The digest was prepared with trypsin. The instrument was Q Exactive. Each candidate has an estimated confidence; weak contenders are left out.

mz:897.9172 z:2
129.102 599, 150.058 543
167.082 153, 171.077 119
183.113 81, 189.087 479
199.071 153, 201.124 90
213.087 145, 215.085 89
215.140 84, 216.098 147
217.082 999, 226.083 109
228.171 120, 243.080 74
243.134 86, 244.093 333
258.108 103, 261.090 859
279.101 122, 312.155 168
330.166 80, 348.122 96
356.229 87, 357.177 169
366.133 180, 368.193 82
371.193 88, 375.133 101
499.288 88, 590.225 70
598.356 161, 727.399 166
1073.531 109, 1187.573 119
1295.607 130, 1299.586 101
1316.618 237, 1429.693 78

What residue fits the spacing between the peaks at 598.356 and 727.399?
The difference is 129.043, which corresponds to glutamate (E), residue mass 129.043.

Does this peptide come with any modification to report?
No modifications to list.

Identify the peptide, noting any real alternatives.
VKQELENTMNELSEM [99%]

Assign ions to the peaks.
150.058,y(1) +M
279.101,y(2) +E
366.133,y(3) +S
228.171,b(2) +VK
356.229,b(3) +Q
598.356,b(5) +EL
727.399,b(6) +E
1073.531,b(9) +NTM
1187.573,b(10) +N
1316.618,b(11) +E
1429.693,b(12) +L
261.090,y(2)-H2O
348.122,y(3)-H2O
1299.586,b(11)-NH3
312.155,internal ELS-H2O
330.166,internal ELS
357.177,internal LEN
371.193,internal QEL
375.133,internal MNE
499.288,internal KQEL

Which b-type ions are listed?
b2, b3, b5, b6, b9, b10, b11 and b12.

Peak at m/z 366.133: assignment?
The ion y(3) accounts for m/z 366.133: the last 3 residues (SEM), charge 1+.